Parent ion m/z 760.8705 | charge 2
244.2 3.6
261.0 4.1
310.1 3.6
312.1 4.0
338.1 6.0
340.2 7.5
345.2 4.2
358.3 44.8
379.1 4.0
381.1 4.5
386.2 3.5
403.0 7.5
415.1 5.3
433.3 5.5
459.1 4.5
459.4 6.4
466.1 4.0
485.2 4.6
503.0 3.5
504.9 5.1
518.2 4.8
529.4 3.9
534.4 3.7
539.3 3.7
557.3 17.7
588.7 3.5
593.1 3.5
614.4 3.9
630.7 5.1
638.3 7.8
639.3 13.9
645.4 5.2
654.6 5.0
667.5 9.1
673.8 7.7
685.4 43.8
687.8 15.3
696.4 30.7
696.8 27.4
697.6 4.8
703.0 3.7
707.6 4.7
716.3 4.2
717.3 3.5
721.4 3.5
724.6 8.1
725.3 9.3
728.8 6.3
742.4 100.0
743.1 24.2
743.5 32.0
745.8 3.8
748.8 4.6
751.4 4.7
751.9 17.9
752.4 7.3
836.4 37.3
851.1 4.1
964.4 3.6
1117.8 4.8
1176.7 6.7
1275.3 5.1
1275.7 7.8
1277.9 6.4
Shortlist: {"KDC(+57.02)GPYDKPDVVK": 0.99}
Molecular formula: C66H105N17O22S
Calculated mass: 1519.7341 Da
Error: -5.0 ppm
Explained intensity: 34%
Backbone bonds with an ion: 8 of 12
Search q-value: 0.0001
Protein: 40S ribosomal protein S15 (AB1Y20_017524, A0AB34JMX0)
Residues: 70-82
Measured neutral mass: 1519.726 Da
Fragment matches:
b2	244.2
y3	345.2
b3-H2O	386.2
a4	433.3
y5	557.3
y11++	639.3
y6-H2O	667.5
y6	685.4
b12++ or y12-H2O++	687.8
y12++	696.8
b6	721.4
precursor-H2O++	751.9
b7	836.4
b8	964.4
y10	1117.8
b10	1176.7
b11	1275.7

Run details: Material from Prymnesium parvum was analysed. Protease for the digest: trypsin. Fragment spectra were generated by CID and measured on Orbitrap Fusion. Low-resolution MS/MS; allow 0.5 m/z on fragment masses.